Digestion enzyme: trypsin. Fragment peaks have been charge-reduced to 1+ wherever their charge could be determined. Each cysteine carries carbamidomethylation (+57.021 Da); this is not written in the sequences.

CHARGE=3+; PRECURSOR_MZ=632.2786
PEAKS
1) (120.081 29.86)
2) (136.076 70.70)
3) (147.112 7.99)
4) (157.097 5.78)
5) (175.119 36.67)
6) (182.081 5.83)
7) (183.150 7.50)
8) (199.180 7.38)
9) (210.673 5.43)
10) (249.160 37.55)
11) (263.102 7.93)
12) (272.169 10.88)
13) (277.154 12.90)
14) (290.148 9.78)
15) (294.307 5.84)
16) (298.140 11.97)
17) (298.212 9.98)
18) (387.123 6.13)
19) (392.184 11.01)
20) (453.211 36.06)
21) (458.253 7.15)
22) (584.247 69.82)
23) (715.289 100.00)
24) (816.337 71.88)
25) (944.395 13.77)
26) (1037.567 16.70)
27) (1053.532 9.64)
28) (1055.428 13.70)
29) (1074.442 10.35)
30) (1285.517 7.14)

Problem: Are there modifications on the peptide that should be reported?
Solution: No modifications to list.

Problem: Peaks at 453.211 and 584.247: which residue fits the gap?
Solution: Peak-to-peak difference 131.036; matches methionine (M), residue mass 131.040.

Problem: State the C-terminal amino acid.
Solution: The residue is arginine (R).

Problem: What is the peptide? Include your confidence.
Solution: YLDSLTEEQTMMYDR
Estimated confidence: 0.99

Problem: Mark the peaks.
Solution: Imm-Y 136.076 | y1 175.119 | a2 249.160 | b2 277.154 | y2 290.148 | b3 392.184 | y3 453.211 | y4 584.247 | y5 715.289 | y6 816.337 | y7 944.395 | y8-H2O 1055.428 | y10-H2O 1285.517

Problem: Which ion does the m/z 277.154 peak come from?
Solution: That peak, m/z 277.154, is b2: the first 2 residues (YL), charge 1+.